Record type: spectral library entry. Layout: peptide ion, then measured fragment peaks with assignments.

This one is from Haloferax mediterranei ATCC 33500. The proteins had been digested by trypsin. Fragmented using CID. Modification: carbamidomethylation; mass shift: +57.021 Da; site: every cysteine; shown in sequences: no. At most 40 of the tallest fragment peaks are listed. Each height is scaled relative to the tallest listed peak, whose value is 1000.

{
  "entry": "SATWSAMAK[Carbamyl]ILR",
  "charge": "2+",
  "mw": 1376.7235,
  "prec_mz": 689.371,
  "mz_values": [932.536, 159.091, 175.119, 288.202, 845.506, 774.465, 74.059, 572.387, 428.192, 260.124, 667.869, 401.286, 1118.610, 86.095, 533.244, 131.081, 643.425, 674.653, 586.257, 846.496, 383.176, 668.361, 680.354, 566.301, 1219.654, 601.333, 559.802, 399.214, 671.836, 418.204, 187.145, 568.242, 619.546, 376.171, 470.254, 202.100, 739.072, 902.883, 309.125, 610.811],
  "intensity_values": [1000, 934, 800, 624, 493, 450, 414, 392, 340, 328, 325, 317, 304, 302, 298, 281, 247, 242, 237, 235, 234, 204, 194, 189, 181, 176, 173, 164, 159, 151, 141, 138, 135, 132, 131, 126, 126, 124, 121, 119],
  "label": ["y8", "W immonium", "y1", "y2", "y7", "y6", "T immonium", "y4", "b4-H2O", "b3", "", "y3", "y9", "L/I immonium", "b5", "a2", "y5", "", "b6-H2O", "", "", "", "precursor-H2O^2", "", "y10", "y10-H2O^2", "y9^2", "", "", "", "", "", "", "", "", "", "", "", "", ""]
}
ID confidence: 0.90

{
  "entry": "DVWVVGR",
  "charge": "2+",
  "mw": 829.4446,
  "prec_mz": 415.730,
  "mz_values": [187.109, 616.354, 159.091, 331.208, 430.277, 300.168, 215.105, 308.685, 401.183, 169.096, 258.158, 86.098, 119.085, 173.086, 232.140, 301.090, 88.039, 129.103, 272.167, 398.192, 209.105, 242.135, 112.087, 120.081, 356.155, 400.686, 187.082, 282.176, 286.153, 527.181, 270.126, 303.027, 348.175, 160.097, 168.079, 144.067, 170.059, 485.281, 93.057, 595.344],
  "intensity_values": [1000, 781, 725, 602, 537, 384, 276, 268, 225, 181, 149, 131, 128, 121, 117, 116, 111, 107, 101, 93, 79, 78, 77, 75, 75, 74, 71, 70, 66, 65, 63, 63, 62, 61, 60, 59, 59, 58, 56, 56],
  "label": ["a2", "y5", "W immonium", "y3", "y4", "y5-NH3^2", "b2", "y5^2", "b3", "", "internal-VW-CO", "", "", "", "y2", "", "a1", "", "", "", "", "", "R-NH3 immonium", "", "", "", "", "", "internal-VW", "", "", "", "", "", "", "", "", "", "", ""]
}
ID confidence: 0.85

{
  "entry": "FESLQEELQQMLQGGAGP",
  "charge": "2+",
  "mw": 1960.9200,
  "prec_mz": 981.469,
  "mz_values": [173.090, 116.071, 486.230, 258.103, 1232.577, 102.060, 359.183, 230.091, 354.138, 1091.439, 647.307, 1077.282, 1061.793, 189.085, 599.310, 236.082, 104.051, 259.119, 863.379, 1297.545, 501.250, 937.148, 800.337, 976.609, 605.289, 370.198, 859.909, 663.296, 987.624, 829.915, 1067.247, 976.451, 1048.516, 1002.139, 858.421, 354.179, 523.261, 124.036, 1070.480, 243.107],
  "intensity_values": [1000, 458, 404, 180, 160, 159, 156, 147, 146, 145, 142, 141, 140, 133, 132, 131, 131, 131, 127, 125, 122, 120, 119, 118, 115, 112, 111, 108, 107, 105, 105, 104, 102, 102, 102, 100, 98, 98, 95, 95],
  "label": ["y2", "y1", "y6", "", "b10", "", "", "", "", "", "", "", "", "", "y7", "", "M immonium", "", "b7", "", "internal-LQQM", "", "", "", "b5", "", "", "", "", "", "", "b8", "", "", "y9", "", "", "", "", "internal-QGG"]
}
ID confidence: 0.99

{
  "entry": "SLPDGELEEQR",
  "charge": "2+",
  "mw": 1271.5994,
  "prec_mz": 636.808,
  "mz_values": [536.748, 70.064, 173.128, 444.025, 1072.484, 175.117, 201.123, 600.388, 213.083, 860.408, 628.314, 71.048, 198.123, 341.147, 528.234, 599.391, 614.285, 615.280, 674.360, 1030.508, 215.148, 601.604, 253.131, 803.410, 755.250, 975.432, 614.772, 399.149, 802.401, 915.497, 628.808, 86.095, 555.269, 976.476, 593.788, 618.316, 177.087, 243.141, 265.094, 60.044],
  "intensity_values": [1000, 185, 131, 117, 97, 64, 61, 57, 49, 48, 39, 37, 37, 35, 35, 34, 33, 31, 30, 30, 28, 28, 28, 27, 26, 26, 25, 25, 24, 24, 24, 23, 23, 22, 22, 22, 22, 21, 20, 19],
  "label": ["y9^2", "P immonium", "a2", "", "y9", "y1", "b2", "", "", "y7", "", "", "", "", "y9-NH3^2", "", "", "", "", "", "", "", "", "", "", "y8", "", "internal-PDGE", "", "", "", "L/I immonium", "", "", "", "", "", "", "", "a1"]
}
ID confidence: 0.99